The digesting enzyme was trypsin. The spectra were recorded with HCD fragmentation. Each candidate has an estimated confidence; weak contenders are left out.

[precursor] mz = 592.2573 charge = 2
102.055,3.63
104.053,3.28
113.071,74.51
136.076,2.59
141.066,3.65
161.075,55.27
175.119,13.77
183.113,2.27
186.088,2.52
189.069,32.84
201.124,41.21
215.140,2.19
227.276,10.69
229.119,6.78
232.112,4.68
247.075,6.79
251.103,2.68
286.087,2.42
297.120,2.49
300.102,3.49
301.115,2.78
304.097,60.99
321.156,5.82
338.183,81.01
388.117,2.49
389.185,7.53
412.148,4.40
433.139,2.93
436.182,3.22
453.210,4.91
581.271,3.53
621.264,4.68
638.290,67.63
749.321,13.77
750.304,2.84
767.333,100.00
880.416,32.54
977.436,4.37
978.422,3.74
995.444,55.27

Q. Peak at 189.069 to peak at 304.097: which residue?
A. Delta = 115.028; match: aspartate (D) (residue mass 115.027).

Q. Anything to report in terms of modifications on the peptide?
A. No modification to report.

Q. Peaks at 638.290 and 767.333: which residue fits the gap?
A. The gap amounts to 129.043; the matching residue is glutamate (E) at residue mass 129.043.

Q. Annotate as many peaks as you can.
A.
| m/z | ion |
|---|---|
| 175.119 | y1 +R |
| 338.183 | y2 +Y |
| 453.210 | y3 +D |
| 581.271 | y4 +Q |
| 638.290 | y5 +G |
| 767.333 | y6 +E |
| 880.416 | y7 +I |
| 995.444 | y8 +D |
| 189.069 | b2 +GM |
| 304.097 | b3 +D |
| 321.156 | y2-NH3 |
| 436.182 | y3-NH3 |
| 621.264 | y5-NH3 |
| 749.321 | y6-H2O |
| 750.304 | y6-NH3 |
| 977.436 | y8-H2O |
| 978.422 | y8-NH3 |
| 286.087 | b3-H2O |
| 161.075 | a2 |
| 186.088 | internal-GQ |
| 201.124 | internal-DI-CO |
| 229.119 | internal-DI |
| 247.075 | internal-MD |
| 301.115 | internal-GQD |
| 102.055 | imm(E) |
| 104.053 | imm(M) |
| 136.076 | imm(Y) |

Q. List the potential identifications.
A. GMDIEGQDYR, 0.99

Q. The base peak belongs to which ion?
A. The m/z 767.333 peak is y6, meaning the last 6 residues (EGQDYR), charge 1+.

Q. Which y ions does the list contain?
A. y1, y2, y3, y4, y5, y6, y7 and y8.

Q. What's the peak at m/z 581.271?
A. Peak m/z 581.271 -> y4: the last 4 residues (QDYR), charge 1+.